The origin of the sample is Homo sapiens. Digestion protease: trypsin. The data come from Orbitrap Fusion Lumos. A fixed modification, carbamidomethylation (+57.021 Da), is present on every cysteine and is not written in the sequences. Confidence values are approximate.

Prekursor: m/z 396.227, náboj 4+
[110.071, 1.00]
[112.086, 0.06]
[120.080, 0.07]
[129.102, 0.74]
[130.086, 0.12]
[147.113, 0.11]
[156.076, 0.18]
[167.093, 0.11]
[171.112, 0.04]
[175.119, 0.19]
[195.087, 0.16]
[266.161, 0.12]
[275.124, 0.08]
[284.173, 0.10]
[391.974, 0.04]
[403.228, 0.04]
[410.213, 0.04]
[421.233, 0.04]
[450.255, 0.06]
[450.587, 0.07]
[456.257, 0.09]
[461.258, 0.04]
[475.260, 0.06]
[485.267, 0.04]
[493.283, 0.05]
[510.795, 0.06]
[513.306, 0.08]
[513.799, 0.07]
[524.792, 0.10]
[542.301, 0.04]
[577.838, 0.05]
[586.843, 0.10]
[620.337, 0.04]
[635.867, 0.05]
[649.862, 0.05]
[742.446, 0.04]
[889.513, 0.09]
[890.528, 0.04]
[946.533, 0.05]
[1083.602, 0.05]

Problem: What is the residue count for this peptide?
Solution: Residues: 13.

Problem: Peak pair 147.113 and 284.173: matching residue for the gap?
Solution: Between the peaks lies a gap of 137.060, matching histidine (H), for which the residue mass is 137.059.

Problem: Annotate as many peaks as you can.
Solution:
y_1	147.113
y_2	284.173
y_3	421.233
y_8^2	513.306
y_9^2	586.843
y_11^3	456.257
b_4	410.213
b_8^2	475.260
b_9^2	524.792
b_11^2	649.862
y_1-H2O	129.102
y_1-NH3	130.086
y_2-H2O	266.161
p-NH3^4	391.974
int(GH-CO)	167.093
int(GH)	195.087
int(HH)	275.124
imm(H)	110.071
imm(R-NH3)	112.086
imm(F)	120.080

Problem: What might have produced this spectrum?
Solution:
1. SKGHFHRVVIHHK [near certain]

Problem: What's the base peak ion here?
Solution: The peak at m/z 110.071 comes from imm(H), that is, the immonium ion of histidine.

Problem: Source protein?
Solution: Semenogelin-1 (SEMG1, P04279), residues 119 to 131.

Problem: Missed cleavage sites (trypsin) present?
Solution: The peptide has 2, after K2 and R7.